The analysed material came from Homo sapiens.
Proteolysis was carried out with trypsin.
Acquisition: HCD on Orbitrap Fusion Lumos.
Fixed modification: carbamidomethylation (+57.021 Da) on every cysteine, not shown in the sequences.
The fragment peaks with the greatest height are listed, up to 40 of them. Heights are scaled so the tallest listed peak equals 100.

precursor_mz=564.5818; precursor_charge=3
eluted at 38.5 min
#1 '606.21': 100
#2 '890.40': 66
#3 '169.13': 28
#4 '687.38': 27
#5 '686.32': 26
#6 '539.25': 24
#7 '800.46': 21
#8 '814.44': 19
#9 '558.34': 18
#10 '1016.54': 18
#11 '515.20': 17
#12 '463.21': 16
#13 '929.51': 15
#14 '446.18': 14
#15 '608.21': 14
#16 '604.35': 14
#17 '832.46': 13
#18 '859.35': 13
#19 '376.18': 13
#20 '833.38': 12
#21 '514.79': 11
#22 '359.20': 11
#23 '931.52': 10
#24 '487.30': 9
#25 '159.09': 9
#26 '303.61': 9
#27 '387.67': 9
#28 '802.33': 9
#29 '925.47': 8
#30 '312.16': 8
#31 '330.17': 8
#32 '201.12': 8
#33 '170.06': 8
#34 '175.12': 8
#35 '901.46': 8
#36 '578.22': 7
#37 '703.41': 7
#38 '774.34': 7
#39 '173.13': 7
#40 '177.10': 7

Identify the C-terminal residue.
K (lysine).

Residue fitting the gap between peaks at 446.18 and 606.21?
The gap amounts to 160.03; the matching residue is cysteine (C) with carbamidomethylation at residue mass 160.03.

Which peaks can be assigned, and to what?
376.18 y3, 539.25 y4, 686.32 y5, 833.38 y6, 890.40 y7, 446.18 b3, 606.21 b4, 303.61 b4++, 802.33 b6, 859.35 b7, 578.22 a4, 774.34 a6

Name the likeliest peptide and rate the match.
RCECPVGFFYNDK, high